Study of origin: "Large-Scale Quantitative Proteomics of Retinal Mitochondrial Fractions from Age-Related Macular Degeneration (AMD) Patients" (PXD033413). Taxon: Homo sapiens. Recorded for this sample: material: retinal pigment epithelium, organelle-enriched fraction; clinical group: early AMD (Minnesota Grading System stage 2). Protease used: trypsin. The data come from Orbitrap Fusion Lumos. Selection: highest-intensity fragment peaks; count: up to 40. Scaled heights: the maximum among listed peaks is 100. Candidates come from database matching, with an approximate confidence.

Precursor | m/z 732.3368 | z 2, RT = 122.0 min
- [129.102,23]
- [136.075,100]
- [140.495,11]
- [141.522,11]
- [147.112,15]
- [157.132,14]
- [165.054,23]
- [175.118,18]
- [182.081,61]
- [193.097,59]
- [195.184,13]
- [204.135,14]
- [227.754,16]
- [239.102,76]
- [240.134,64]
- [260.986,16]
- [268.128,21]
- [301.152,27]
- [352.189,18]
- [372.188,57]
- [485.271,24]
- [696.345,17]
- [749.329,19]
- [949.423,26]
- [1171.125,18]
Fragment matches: 182.081 (y1+ +Y), 239.102 (y2+ +G), 352.189 (y3+ +L), 301.152 (b3+ +TAQ), 372.188 (b4+ +A), 485.271 (b5+ +I), 949.423 (b9+), 136.075 (immonium Y)
Top candidate: TAQAIFDDSYLGY
Probability correct: 99%
Close rivals: -
Mods: none
Elemental formula: C67H94N14O23
Calculated monoisotopic mass: 1462.6616 Da
Share of listed intensity explained: 51%
Bonds covered: 7 of 12
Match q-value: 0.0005
Peptide ends: one end was not made by the enzyme
Order taken from the database: T1-Q3, F6-S9